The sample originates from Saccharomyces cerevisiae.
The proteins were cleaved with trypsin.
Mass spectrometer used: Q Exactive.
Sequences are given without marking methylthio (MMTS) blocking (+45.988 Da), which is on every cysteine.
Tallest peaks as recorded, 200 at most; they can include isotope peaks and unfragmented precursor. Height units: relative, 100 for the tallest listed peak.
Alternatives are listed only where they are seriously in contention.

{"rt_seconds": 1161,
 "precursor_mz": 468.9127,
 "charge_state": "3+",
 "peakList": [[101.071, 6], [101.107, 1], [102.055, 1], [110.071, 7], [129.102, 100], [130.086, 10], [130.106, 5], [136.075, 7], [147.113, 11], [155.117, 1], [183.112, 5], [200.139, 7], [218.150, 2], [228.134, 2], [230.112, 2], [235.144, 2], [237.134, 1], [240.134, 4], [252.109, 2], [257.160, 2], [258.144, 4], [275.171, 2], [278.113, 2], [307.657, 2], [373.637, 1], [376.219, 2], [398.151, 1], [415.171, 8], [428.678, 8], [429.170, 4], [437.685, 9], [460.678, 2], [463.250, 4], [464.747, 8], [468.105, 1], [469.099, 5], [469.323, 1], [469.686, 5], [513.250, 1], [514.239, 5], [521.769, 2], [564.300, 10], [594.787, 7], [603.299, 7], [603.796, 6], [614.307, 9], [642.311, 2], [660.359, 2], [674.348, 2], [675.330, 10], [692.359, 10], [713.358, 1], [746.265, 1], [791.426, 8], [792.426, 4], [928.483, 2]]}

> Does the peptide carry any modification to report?
No.

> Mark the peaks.
101.071: imm Q | 101.107: imm K | 110.071: imm H | 129.102: y1-H2O | 130.086: y1-NH3 | 130.106: y1-H2O isotope | 136.075: imm Y | 147.113: y1 | 183.112: b2-NH3 | 200.139: b2 | 228.134: VQ internal | 230.112: QT internal | 237.134: HV internal | 252.109: NH internal | 257.160: y2-H2O | 258.144: y2-NH3 | 275.171: y2 | 278.113: YN internal | 307.657: b5++ | 376.219: y3 | 415.171: YNH internal | 463.250: y4 | 464.747: y8++ | 513.250: y9-NH3++ | 514.239: YNHV internal | 521.769: y9++ | 564.300: y5 | 594.787: y10-NH3++ | 603.299: y10++ | 603.796: y10++ isotope | 614.307: b5 | 674.348: y6-H2O | 675.330: y6-NH3 | 692.359: y6 | 791.426: y7 | 792.426: y7 isotope | 928.483: y8

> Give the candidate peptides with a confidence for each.
AKYNHVQTSTQK (prob. 99%)

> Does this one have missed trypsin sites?
Yes; the enzyme missed 1, after K2.

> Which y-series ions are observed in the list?
y1, y2, y3, y4, y5, y6, y7, y8, y9 and y10.